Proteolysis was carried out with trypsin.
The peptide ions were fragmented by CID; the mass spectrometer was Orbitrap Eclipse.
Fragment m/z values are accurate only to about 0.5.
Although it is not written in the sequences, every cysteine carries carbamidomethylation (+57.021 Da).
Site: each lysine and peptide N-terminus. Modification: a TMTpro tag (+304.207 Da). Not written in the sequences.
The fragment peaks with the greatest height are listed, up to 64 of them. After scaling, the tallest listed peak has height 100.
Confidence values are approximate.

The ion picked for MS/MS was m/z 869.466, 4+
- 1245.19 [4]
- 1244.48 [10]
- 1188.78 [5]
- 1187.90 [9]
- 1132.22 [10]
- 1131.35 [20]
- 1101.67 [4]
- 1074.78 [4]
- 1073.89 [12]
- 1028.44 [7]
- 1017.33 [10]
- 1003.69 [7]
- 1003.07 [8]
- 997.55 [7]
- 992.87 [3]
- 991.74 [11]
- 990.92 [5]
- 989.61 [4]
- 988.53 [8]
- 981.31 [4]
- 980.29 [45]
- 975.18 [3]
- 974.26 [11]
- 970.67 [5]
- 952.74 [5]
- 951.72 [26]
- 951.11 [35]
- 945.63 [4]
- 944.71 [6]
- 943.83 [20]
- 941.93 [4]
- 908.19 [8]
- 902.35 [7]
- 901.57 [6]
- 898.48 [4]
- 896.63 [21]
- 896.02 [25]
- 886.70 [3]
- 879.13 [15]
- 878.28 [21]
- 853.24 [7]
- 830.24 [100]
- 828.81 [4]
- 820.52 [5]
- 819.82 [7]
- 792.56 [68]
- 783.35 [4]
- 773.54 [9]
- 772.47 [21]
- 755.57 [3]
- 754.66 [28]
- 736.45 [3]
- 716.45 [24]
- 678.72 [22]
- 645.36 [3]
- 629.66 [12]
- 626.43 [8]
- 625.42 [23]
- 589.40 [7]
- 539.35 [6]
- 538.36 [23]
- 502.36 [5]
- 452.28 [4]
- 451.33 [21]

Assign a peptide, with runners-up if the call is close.
1. EPNPQGESHPPLNLAFLDILSEFSSK, probability 0.99

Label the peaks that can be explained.
451.33 y1, 452.28 y1+i, 538.36 y2, 539.35 y2+i, 625.42 y3, 626.43 y3+i, 645.36 b3, 772.47 y4, 773.54 y4+i, 901.57 y5, 908.19 b14²⁺, 943.83 b15²⁺, 988.53 y6, 989.61 y6+i, 1017.33 b16²⁺, 1073.89 b17²⁺, 1101.67 y7, 1131.35 b18²⁺, 1187.90 b19²⁺, 1244.48 b20²⁺

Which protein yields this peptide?
Cohesin subunit SA-2 (STAG2, Q8N3U4), residues 984 to 1009.